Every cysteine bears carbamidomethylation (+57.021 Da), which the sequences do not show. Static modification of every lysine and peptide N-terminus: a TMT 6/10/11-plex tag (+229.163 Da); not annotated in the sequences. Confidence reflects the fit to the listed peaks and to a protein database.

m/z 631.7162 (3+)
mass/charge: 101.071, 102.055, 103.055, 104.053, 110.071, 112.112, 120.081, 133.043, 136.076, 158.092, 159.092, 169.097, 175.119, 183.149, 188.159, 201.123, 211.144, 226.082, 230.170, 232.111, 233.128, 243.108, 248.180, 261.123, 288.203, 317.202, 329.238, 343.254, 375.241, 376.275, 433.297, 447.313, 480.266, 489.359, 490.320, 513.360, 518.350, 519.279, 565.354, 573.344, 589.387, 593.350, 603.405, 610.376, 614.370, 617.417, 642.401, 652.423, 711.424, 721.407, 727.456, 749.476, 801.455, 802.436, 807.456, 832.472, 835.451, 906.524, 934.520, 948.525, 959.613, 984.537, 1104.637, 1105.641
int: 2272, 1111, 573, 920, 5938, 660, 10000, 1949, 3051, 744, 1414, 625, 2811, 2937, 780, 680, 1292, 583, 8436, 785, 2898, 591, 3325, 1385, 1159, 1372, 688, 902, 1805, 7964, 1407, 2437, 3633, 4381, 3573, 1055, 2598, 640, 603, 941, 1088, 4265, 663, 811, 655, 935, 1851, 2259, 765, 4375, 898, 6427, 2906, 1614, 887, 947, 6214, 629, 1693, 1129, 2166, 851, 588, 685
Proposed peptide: SYLQNVPLPYLK, probability 99%
Calculated monoisotopic mass: 1892.1177 Da | Mass error: +4.8 ppm | Source protein: NADH dehydrogenase [ubiquinone] 1 alpha subcomplex subunit 10, mitochondrial (NDUFA10, A0A669BYP2) | Measured neutral mass: 1892.127 Da
Assignments: tag ion 230.17 | y1 376.28 | y4 749.48 | b5 835.45 | y2 489.36 | b4 721.41 | b3 593.35 | b2 480.27 | imm(Y) 136.08 | imm(Q) 101.07 | y3 652.42 | y6 959.61 | y4(2+) 375.24 | b6 934.52 | b1 317.20 | a5 807.46 | a6 906.52 | a3 565.35

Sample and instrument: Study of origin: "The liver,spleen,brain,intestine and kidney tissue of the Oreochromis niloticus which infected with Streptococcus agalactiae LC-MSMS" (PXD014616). The sample originates from Oreochromis niloticus niloticus. Nile tilapia were infected with a virulent Streptococcus agalactiae strain (HN016) or its attenuated passage-derived strain (YM001), alongside uninfected controls, to study how the pathogen causes acute meningitis. Host tissues were analysed by TMT-labelled quantitative proteomics with high-pH peptide fractionation. Conditions of this sample: fraction: 10. Digested with trypsin. Which instrument and fragmentation? Q Exactive and HCD.